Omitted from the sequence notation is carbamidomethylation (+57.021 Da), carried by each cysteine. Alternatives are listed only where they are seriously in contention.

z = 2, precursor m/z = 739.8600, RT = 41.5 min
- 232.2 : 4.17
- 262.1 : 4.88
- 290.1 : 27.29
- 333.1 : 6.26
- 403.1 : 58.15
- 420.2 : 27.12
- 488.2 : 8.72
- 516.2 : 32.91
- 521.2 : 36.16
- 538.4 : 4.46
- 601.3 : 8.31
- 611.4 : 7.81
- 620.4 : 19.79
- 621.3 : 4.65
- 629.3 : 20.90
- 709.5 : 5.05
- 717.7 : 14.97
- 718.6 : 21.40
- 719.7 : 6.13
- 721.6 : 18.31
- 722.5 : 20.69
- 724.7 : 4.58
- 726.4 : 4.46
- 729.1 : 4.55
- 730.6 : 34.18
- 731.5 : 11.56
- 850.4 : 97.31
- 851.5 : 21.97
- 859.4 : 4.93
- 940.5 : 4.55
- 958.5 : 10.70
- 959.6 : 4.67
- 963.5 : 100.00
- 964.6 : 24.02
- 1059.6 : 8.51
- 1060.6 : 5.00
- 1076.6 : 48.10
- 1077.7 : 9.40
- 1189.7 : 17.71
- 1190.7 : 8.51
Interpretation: CELLLDDVTSTGR (confidence 99%)
PTMs: only the fixed ones | Intensity explained: 86% | Cleavages seen: 9 of 12 | Protein: RNA helicase (Tb04.2H8.840, Q583X9) | Taxon: Trypanosoma brucei | Observed mass: 1477.705 Da | Stretches of unproven order: C1-E2, G12-R13
Marked peaks:
232.2 y(2)
262.1 a(2)
290.1 b(2)
333.1 y(3)
403.1 b(3)
420.2 y(4)
488.2 a(4)
516.2 b(4)
521.2 y(5)
601.3 a(5)
611.4 b(5)-H2O
620.4 y(6)
621.3 y(6) M+1
629.3 b(5)
726.4 b(6)-H2O
730.6 precursor-H2O^2+
850.4 y(8)
851.5 y(8) M+1
859.4 b(7)
940.5 b(8)-H2O
958.5 b(8)
959.6 b(8) M+1
963.5 y(9)
964.6 y(9) M+1
1059.6 b(9)
1060.6 b(9) M+1
1076.6 y(10)
1077.7 y(10) M+1
1189.7 y(11)
1190.7 y(11) M+1

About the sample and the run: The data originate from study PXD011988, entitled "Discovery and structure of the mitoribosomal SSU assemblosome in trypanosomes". This sample is of Trypanosoma brucei brucei TREU927 origin. Enzyme: trypsin. The data come from LTQ Orbitrap Elite. Fragment masses are of low resolution, good to about 0.5 m/z.